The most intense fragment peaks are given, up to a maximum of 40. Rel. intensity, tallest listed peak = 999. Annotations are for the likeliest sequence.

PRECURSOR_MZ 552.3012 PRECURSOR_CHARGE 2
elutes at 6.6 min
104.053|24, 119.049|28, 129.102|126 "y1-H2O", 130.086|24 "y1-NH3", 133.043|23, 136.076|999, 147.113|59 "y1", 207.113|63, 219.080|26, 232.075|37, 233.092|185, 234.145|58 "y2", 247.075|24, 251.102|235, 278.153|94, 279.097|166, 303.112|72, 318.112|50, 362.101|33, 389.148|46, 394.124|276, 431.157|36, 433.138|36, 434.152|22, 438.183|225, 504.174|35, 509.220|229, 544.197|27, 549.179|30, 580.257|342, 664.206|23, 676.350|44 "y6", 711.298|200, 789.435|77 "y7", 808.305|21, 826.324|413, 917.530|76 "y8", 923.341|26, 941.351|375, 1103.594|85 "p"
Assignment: GEKLDDLVSK - 0.90
Calculated monoisotopic mass: 1102.5870 Da; Precursor mass error: +0.8 ppm; Explained intensity: 11%; Bonds covered: 5 of 9; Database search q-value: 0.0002; Measured neutral mass: 1102.588 Da

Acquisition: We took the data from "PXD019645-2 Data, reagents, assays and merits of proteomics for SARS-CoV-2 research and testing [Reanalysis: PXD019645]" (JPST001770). The digestion used trypsin. The instrument used was Orbitrap Fusion Lumos.